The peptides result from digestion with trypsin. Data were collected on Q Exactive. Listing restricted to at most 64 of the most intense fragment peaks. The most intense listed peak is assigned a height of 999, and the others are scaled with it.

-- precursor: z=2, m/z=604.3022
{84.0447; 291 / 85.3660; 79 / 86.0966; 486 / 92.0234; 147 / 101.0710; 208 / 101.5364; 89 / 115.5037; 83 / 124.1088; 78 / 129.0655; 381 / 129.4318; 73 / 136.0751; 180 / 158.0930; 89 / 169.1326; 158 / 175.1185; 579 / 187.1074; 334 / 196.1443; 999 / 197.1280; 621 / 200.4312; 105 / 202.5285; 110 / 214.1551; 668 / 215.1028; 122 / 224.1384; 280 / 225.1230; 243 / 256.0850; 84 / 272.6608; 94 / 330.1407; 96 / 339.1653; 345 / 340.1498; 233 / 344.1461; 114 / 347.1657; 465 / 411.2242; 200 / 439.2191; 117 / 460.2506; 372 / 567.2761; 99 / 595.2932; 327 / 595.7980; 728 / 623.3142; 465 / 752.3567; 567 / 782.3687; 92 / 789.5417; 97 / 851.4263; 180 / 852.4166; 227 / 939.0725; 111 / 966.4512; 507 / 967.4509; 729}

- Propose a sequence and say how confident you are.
  QIDVEYIGDR, confident, 99%

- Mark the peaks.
  m/z 84.0447: imm E-H2O
m/z 86.0966: imm L/I
m/z 101.0710: a1
m/z 136.0751: imm Y
m/z 158.0930: y1-NH3
m/z 175.1185: y1
m/z 187.1074: internal-DV-CO
m/z 214.1551: a2
m/z 215.1028: internal-DV
m/z 224.1384: b2-H2O
m/z 225.1230: b2-NH3
m/z 330.1407: y3-NH3
m/z 339.1653: b3-H2O
m/z 340.1498: b3-NH3
m/z 344.1461: internal-DVE
m/z 347.1657: y3
m/z 439.2191: b4-NH3
m/z 460.2506: y4
m/z 567.2761: b5-H2O
m/z 595.2932: precursor-H2O++
m/z 623.3142: y5
m/z 752.3567: y6
m/z 851.4263: y7
m/z 966.4512: y8

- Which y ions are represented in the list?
  y1, y3, y4, y5, y6, y7 and y8.

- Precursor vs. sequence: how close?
  Computed m/z 604.3013, giving +1.5 ppm error.

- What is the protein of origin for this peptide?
  Cofilin/actin-depolymerizing factor homolog isoform X1 (LOC103509384, A0A1S3D1A8), residues 36 to 45.